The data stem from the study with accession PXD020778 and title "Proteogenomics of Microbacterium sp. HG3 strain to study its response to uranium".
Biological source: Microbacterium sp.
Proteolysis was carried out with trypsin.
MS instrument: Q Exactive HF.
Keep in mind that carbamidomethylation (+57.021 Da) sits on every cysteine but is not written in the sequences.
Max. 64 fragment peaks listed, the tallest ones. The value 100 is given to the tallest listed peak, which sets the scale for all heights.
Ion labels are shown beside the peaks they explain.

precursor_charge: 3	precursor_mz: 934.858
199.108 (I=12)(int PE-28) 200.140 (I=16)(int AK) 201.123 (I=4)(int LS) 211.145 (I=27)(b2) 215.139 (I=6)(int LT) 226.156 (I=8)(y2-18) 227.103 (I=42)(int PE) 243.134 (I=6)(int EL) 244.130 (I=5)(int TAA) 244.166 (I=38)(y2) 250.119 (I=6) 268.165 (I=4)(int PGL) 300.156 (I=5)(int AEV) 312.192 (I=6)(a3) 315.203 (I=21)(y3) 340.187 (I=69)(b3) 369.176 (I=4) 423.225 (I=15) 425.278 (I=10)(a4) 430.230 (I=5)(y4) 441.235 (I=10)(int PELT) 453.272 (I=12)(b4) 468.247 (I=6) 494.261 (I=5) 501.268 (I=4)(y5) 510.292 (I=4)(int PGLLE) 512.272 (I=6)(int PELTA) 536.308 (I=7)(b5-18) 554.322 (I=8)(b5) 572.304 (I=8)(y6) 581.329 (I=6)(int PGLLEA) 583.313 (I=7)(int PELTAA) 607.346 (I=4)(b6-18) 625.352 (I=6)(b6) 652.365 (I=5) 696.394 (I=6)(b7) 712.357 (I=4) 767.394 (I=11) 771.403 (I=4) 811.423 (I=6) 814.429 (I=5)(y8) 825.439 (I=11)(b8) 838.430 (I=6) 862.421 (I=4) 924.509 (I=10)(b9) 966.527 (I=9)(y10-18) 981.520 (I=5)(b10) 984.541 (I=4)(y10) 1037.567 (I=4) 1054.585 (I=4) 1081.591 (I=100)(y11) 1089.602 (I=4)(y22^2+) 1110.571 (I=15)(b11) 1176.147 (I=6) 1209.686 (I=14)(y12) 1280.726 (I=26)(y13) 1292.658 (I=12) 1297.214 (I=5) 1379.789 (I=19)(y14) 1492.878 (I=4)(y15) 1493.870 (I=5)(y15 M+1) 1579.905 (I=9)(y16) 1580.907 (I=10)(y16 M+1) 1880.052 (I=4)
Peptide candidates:
#1 LPELTAAEVGELSIVAKPGLLEAADAPK, confident
Mods: none | Molecular formula: C126H212N30O41 | Monoisotopic mass: 2801.5426 Da | Share of listed intensity explained: 85% | Backbone bonds with an ion: 23 of 27 | Neutral mass: 2801.552 Da